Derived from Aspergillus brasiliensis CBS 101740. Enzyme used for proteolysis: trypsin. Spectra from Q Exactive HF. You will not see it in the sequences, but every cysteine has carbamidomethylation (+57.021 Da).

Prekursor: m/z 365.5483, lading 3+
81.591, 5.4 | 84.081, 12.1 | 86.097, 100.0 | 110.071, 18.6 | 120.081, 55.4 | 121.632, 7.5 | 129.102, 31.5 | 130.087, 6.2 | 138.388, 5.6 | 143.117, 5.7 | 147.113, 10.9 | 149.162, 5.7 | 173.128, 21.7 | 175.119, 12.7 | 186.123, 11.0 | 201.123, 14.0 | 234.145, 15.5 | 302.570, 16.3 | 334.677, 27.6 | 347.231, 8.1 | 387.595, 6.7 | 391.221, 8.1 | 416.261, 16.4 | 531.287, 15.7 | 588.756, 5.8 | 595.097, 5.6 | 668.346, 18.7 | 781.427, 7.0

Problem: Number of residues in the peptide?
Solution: 10 residues long.

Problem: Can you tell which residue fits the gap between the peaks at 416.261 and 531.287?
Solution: The two peaks differ by 115.026; this matches aspartate (D), residue mass 115.027.

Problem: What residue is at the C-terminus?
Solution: Arginine (R).

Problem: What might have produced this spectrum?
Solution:
  ISLIHDGLAR (secure)

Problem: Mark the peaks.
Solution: 175.119: y1; 416.261: y4; 531.287: y5; 668.346: y6; 334.677: y6^2; 781.427: y7; 391.221: y7^2; 201.123: b2; 173.128: a2; 86.097: imm. L/I; 110.071: imm. H

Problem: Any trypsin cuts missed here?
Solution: It has none.

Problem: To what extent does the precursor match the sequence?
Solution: The error is -1.2 ppm relative to the theoretical m/z of 365.5487.